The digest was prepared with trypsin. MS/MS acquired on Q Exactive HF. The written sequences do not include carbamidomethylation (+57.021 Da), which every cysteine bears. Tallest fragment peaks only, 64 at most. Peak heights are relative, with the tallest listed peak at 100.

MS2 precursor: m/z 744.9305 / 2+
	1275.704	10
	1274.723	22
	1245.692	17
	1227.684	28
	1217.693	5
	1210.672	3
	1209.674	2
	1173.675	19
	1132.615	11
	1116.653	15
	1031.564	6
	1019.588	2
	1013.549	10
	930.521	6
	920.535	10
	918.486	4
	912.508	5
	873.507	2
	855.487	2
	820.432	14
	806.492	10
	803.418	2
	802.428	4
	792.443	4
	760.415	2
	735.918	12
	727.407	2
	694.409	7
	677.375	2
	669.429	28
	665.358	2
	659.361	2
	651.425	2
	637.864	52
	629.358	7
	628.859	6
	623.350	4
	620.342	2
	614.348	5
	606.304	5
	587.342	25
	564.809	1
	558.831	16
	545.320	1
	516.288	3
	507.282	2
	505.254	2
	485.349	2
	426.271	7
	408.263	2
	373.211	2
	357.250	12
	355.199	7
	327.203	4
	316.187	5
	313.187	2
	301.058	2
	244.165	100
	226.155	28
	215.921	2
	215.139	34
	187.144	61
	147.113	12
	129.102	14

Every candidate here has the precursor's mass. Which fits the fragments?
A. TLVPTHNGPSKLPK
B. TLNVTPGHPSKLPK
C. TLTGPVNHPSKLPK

Candidate C.

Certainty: high
Fragment ions:
y1-H2O	129.102
y1	147.113
a2	187.144
b2	215.139
y2-H2O	226.155
y2	244.165
int PSK	313.187
b3	316.187
b4-H2O	355.199
y3	357.250
b4	373.211
int PSKL	426.271
y4	485.349
y10^2	558.831
y11^2	587.342
b12-H2O^2	614.348
b12^2	623.350
y12-H2O^2	628.859
y12-NH3^2	629.358
y12^2	637.864
y6-H2O	651.425
b7-H2O	665.358
y6	669.429
y13^2	694.409
prec-H2O^2	735.918
b8-H2O	802.428
y7	806.492
b8	820.432
y8	920.535
y10	1116.653
b11	1132.615
y11	1173.675
a12	1217.693
b12-H2O	1227.684
b12	1245.692
y12	1274.723